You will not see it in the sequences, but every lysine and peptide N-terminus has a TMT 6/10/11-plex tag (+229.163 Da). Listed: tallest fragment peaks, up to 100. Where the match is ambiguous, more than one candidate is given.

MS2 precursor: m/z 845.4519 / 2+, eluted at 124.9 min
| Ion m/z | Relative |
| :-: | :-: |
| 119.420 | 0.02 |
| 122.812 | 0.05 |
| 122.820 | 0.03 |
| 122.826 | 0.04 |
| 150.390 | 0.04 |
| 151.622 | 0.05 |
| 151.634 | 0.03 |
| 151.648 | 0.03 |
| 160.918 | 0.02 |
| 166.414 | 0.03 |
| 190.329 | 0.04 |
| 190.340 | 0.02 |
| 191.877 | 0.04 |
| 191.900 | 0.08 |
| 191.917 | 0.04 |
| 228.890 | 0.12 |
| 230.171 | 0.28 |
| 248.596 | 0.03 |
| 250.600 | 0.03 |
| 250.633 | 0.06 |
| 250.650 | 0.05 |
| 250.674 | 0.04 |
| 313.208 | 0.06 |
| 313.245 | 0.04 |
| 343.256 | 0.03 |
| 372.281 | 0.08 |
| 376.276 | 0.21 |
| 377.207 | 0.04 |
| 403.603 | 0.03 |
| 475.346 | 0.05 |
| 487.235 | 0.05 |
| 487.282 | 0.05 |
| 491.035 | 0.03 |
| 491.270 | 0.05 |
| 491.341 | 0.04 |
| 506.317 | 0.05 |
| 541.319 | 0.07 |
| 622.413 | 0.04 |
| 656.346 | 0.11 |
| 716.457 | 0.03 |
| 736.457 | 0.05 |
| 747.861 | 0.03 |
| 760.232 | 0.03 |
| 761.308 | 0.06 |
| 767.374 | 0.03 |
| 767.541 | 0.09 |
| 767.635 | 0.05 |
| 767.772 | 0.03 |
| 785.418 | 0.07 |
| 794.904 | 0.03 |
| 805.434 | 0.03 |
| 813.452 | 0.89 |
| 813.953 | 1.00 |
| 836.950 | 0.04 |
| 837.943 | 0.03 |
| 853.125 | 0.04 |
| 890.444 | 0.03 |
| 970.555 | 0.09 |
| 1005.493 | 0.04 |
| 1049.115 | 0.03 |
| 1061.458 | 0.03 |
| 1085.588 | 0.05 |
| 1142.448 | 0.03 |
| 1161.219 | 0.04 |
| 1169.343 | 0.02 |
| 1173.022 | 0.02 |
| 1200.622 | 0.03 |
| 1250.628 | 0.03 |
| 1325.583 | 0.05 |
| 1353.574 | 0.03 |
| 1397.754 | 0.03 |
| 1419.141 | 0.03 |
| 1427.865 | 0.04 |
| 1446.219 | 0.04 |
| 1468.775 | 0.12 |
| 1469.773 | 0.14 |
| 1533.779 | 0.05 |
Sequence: M(ox)IDDAYNFVK, probable, 90%
Chemical formula: C71[13C]8H122N14[15N]2O22S
Calculated mass: 1688.8849 Da
Error: +2.5 ppm
Intensity explained: 53%
Backbone bonds with an ion: 8 of 9
Species: Lacticaseibacillus rhamnosus
Neutral mass: 1688.889 Da
Order taken from the database: A5-Y6
Peak assignments: 230.171 is tag ion; 376.276 is y1; 377.207 is b1; 475.346 is y2; 541.319 is b3-CH4SO; 622.413 is y3; 656.346 is b4-CH4SO; 736.457 is y4; 813.452 is prec-CH4SO^2; 813.953 is prec-CH4SO^2 iso1; 836.950 is prec-NH3^2; 890.444 is b6-CH4SO; 970.555 is y6; 1085.588 is y7; 1200.622 is y8; 1250.628 is b9-CH4SO

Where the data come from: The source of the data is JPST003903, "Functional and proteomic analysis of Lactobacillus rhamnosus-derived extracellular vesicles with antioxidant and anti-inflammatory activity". The biological source of the sample is Lacticaseibacillus rhamnosus. The sample: strain: BS-Pro-8 (KCTC 15876BP); material: bacterial vesicles (extracellular vesicles and cell-derived vesicles, pooled); method: TMT 6-plex, nano-LC C18, Orbitrap Exploris 480; tmt channels: extracellular vesicles and cell-derived vesicles. Proteins were proteolysed with trypsin. The spectra were recorded with HCD fragmentation.